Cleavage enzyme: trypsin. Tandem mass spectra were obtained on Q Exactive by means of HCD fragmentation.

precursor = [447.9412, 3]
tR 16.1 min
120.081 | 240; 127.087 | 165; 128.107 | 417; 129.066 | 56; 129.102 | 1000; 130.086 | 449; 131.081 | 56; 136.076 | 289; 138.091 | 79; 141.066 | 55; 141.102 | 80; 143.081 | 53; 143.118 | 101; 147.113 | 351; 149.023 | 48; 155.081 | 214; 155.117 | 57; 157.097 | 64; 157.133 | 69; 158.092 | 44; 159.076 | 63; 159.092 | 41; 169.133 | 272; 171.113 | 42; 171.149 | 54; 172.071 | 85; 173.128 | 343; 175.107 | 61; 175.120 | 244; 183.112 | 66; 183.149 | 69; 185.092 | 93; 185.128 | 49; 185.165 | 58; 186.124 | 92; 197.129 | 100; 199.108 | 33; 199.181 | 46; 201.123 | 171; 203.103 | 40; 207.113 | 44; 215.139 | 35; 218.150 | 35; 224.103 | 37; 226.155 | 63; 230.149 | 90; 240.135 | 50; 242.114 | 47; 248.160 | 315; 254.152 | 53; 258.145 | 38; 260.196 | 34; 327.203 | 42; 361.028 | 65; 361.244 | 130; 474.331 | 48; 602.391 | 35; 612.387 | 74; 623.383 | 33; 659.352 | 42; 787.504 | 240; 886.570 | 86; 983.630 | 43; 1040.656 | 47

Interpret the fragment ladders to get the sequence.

With m/z 447.9412 and charge 3+, the precursor has a neutral mass of 1340.802 Da.

Series: y; read from: C-terminus; start: water plus a proton (19.018):
y1 147.113: +128.095 = K
y2 248.160: +101.047 = T
y3 361.244: +113.084 = L/I
y4 474.331: +113.087 = L/I
y5 602.391: +128.060 = Q
y7 787.504: +185.113 = a gap that may be G + K (this step gives no order)
y8 886.570: +99.066 = V
y9 983.630: +97.060 = P
y10 1040.656: +57.026 = G
Step from the last y ion to MH+: 301.15 = unidentified residues

Partial sequence: <301.15>GPV<185.113>QLLTK. Each L may be isoleucine.

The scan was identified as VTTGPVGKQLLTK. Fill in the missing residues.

VTT weighs 301.164, for the gap of 301.15.
GK weighs 185.116, for the gap of 185.113.
Its calculated mass is 1340.803 Da, and the precursor gives 1340.802.

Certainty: firm
Annotated peaks: y1-H2O (129.102); y1-NH3 (130.086); y1 (147.113); a2 (173.128); b2-H2O (183.112); b2 (201.123); y2-H2O (230.149); y2 (248.160); internal GPV (254.152); y3 (361.244); y4 (474.331); y5 (602.391); y7 (787.504); y8 (886.570); y9 (983.630); y10 (1040.656)